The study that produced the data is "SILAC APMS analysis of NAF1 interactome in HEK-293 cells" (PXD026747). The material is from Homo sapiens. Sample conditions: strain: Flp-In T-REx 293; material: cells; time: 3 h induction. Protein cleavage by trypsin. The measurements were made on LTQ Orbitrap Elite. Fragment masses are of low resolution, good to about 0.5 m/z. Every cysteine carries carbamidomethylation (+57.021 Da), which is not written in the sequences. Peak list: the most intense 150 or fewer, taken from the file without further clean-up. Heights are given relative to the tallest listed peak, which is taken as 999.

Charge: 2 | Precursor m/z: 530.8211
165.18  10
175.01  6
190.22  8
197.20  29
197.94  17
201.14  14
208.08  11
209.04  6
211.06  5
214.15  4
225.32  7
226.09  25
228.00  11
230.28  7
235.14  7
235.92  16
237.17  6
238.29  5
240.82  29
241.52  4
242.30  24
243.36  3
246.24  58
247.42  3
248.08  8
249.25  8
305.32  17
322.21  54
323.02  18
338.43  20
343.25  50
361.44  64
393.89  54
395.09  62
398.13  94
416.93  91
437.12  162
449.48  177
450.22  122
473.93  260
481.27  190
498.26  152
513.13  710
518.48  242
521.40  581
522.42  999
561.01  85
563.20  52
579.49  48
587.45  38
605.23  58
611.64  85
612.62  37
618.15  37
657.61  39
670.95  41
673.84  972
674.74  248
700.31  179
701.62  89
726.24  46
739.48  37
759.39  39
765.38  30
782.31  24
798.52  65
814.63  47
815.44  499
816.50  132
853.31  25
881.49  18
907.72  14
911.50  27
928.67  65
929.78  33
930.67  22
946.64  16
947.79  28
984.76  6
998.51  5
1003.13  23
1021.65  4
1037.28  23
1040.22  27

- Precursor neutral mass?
  The calculation (m/z − 1.00728) × 2 returns 1059.628 Da.

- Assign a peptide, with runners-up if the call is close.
  IK[+4.0251]DHIQNGK[+4.0251] (prob. 99%)

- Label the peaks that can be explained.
  521.40 p-H2O²⁺
815.44 y_7
481.27 b_4-NH3
700.31 y_6
498.26 b_4
816.50 y_7 isotope
450.22 y_4
798.52 y_7-NH3
246.24 b_2
322.21 y_3
563.20 y_5
343.25 b_3-H2O
739.48 b_6
853.31 b_7

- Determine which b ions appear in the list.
  b2, b4, b6 and b7.